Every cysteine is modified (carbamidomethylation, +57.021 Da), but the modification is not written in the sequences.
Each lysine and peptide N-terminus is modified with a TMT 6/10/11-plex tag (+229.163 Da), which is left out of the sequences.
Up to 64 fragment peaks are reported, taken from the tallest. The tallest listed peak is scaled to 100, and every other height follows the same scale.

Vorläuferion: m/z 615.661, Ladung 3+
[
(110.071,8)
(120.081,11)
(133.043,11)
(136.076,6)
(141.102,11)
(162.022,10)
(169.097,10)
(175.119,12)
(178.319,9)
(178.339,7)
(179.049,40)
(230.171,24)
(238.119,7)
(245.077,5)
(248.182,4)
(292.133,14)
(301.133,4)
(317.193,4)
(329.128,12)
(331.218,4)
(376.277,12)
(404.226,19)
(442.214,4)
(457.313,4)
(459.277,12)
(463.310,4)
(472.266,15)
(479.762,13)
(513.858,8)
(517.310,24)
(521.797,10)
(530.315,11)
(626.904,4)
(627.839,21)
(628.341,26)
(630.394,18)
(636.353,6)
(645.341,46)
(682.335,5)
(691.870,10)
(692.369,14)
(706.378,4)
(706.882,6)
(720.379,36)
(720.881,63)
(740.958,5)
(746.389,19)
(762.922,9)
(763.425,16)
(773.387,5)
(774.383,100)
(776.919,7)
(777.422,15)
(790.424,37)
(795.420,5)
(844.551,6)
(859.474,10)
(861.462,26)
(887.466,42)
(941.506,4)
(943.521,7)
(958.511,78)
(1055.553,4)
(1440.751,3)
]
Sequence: TQADELPACLLSAAR
Chance of being right: 99%
Backbone bonds with an ion: 13 of 14
From protein: Serine/threonine-protein kinase A-Raf (ARAF, P10398)
Location: 589-603
Explained peaks: 175.12 [y1]; 317.19 [y3]; 404.23 [y4]; 517.31 [y5]; 630.39 [y6]; 790.42 [y7]; 861.46 [y8]; 958.51 [y9]; 479.76 [y9++]; 331.22 [b1]; 459.28 [b2]; 530.32 [b3]; 645.34 [b4]; 774.38 [b5]; 887.47 [b6]; 1055.55 [b8]; 746.39 [a5]; 859.47 [a6]; 141.10 [internal-PA-CO]; 169.10 [internal-PA]; 245.08 [internal-DE]; 329.13 [internal-PAC]; 442.21 [internal-LPAC]; 133.04 [imm. C(cam)]; 230.17 [whole tag]

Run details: The sample originates from Homo sapiens. Experimental condition: material: cultured cells. Protein digestion was performed with trypsin. Setup: Orbitrap Fusion Lumos, HCD.